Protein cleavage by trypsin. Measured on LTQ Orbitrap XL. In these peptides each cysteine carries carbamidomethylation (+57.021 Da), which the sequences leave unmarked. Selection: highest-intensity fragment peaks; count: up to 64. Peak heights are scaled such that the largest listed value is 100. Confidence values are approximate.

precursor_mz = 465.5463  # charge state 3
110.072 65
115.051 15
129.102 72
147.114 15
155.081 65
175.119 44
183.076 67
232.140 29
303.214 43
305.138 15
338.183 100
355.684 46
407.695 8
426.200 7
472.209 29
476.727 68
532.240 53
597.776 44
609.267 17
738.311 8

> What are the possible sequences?
  EAGGQTLEHHCR [99%]

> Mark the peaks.
y_1 +R 175.12 | y_3 +HC 472.21 | y_4 +H 609.27 | y_4++ 305.14 | y_5 +E 738.31 | y_6++ +L 426.20 | y_7++ +T 476.73 | y_10++ +GGQ 597.78 | y_8-NH3++ 532.24 | b_2-H2O 183.08 | internal GG 115.05 | imm(H) 110.07

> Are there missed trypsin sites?
None.

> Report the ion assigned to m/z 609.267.
At m/z 609.267: y_4, corresponding to the last 4 residues (HHCR), charge 1+.

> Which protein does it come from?
4-alpha-glucanotransferase (malQ, Q88FN7), residues 292 to 303.